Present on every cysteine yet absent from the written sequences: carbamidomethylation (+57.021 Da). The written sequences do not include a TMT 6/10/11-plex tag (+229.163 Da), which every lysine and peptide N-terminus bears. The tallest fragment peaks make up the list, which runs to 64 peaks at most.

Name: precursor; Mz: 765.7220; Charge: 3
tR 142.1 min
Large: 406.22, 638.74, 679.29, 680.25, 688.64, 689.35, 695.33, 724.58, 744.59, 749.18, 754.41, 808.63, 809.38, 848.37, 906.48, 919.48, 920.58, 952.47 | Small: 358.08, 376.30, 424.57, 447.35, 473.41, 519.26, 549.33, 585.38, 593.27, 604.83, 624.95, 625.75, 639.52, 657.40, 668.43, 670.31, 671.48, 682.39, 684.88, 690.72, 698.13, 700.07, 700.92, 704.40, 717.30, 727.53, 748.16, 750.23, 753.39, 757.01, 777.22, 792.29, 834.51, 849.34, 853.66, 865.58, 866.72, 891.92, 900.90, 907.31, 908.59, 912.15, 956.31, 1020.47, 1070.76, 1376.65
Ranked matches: {"FGDEAVAPM[+15.9949]LINICLCAR": "secure, 99%"}
Mods: oxidation on M9; Formula: C96[13C]4H164N25[15N]O29S3; Intensity explained: 45%; Species: Paratrimastix pyriformis; Stretches of unproven order: F1-D3, E4-V6, P8-L10, C16-R18
Fragment matches: 406.22: y3, 519.26: y4, 549.33: b3, 638.74: b10^2, 679.29: y5, 688.64: y11^2, 695.33: b11^2, 724.58: y12^2, 792.29: y6, 809.38: y14^2 or b13^2, 848.37: b6, 906.48: y7, 907.31: y7 13C, 919.48: b7, 920.58: b7 13C, 1376.65: y11

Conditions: In terms of species, the sample is from Paratrimastix pyriformis. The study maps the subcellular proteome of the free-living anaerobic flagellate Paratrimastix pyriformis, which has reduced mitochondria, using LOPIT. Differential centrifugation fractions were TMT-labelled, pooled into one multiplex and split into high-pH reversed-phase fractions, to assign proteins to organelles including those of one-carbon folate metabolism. Sample details: material: cells; tmt channels: differential centrifugation subcellular fractions (LOPIT). Digested with trypsin. The peptide ions were fragmented by CID; the mass spectrometer was Orbitrap Fusion. The fragment scans are low resolution (about ±0.5 m/z).